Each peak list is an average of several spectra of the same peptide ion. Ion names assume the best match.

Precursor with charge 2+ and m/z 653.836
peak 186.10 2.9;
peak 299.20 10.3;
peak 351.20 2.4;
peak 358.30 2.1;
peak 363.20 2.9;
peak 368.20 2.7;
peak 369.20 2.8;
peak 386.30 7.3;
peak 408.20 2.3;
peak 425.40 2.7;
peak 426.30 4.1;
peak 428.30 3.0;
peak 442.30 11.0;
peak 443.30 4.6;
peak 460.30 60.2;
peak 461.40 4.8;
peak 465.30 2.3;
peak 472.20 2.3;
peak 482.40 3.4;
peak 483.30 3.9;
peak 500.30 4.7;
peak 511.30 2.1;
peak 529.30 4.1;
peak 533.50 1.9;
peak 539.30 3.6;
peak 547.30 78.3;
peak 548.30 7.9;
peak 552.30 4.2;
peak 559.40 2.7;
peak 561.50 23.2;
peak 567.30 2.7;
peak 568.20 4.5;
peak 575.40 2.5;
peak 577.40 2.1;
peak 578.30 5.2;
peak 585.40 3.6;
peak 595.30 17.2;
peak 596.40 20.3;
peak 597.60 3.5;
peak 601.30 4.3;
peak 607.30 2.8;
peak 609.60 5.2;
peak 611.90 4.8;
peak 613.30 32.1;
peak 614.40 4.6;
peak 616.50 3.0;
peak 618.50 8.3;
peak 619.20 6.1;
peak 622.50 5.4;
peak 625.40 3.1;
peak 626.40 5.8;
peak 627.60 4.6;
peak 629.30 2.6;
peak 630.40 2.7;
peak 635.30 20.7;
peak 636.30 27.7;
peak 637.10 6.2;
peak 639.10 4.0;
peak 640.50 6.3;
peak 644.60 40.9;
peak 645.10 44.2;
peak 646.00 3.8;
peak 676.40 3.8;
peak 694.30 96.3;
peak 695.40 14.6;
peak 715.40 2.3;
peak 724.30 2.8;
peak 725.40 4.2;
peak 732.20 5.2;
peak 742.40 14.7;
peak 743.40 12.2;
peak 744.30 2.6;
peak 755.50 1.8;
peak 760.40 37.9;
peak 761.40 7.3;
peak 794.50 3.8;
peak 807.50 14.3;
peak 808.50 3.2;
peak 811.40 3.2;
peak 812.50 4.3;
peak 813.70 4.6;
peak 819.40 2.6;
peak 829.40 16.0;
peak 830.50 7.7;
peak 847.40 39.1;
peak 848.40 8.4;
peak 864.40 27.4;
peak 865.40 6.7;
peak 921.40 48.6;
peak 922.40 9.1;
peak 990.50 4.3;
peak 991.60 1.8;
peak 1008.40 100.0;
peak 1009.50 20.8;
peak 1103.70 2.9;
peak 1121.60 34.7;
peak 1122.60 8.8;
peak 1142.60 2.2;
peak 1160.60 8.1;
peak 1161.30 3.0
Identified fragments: 363.20 -> y3 +SEK | 460.30 -> y4 +P | 547.30 -> y5 +S | 694.30 -> y6 +F | 807.50 -> y7 +I | 864.40 -> y8 +G | 921.40 -> y9 +G | 1008.40 -> y10 +S | 1121.60 -> y11 +I | 561.50 -> y11^2+ | 186.10 -> b2 +GQ | 299.20 -> b3 +I | 386.30 -> b4 +S | 500.30 -> b6 +GG | 613.30 -> b7 +I | 760.40 -> b8 +F | 847.40 -> b9 +S | 1160.60 -> b12 +PSE | 442.30 -> y4-H2O | 529.30 -> y5-H2O | 676.40 -> y6-H2O | 990.50 -> y10-H2O | 368.20 -> b4-H2O | 369.20 -> b4-NH3 | 483.30 -> b6-NH3 | 595.30 -> b7-H2O | 742.40 -> b8-H2O | 829.40 -> b9-H2O | 1142.60 -> b12-H2O | 472.20 -> a6 | 819.40 -> a9 | 645.10 -> precursor-H2O^2+ | 548.30 -> y5 M+1 | 614.40 -> b7 M+1 | 695.40 -> y6 M+1 | 761.40 -> b8 M+1 | 808.50 -> y7 M+1 | 848.40 -> b9 M+1 | 865.40 -> y8 M+1 | 922.40 -> y9 M+1 | 1009.50 -> y10 M+1 | 1122.60 -> y11 M+1
ID: GQISGGIFSPSEK, firm, 99%
Molecular formula: C57H91N15O20 | Monoisotopic mass: 1305.6565 Da | Intensity explained: 73% | Cleavages seen: 10 of 12 | Source protein: Cytochrome c oxidase polypeptide 5, mitochondrial (cox5, O74988) | Protein's organism: Schizosaccharomyces pombe

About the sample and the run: The sample was sourced from Schizosaccharomyces pombe. MS/MS fragmentation: CID. Fragment tolerance: 0.5 m/z.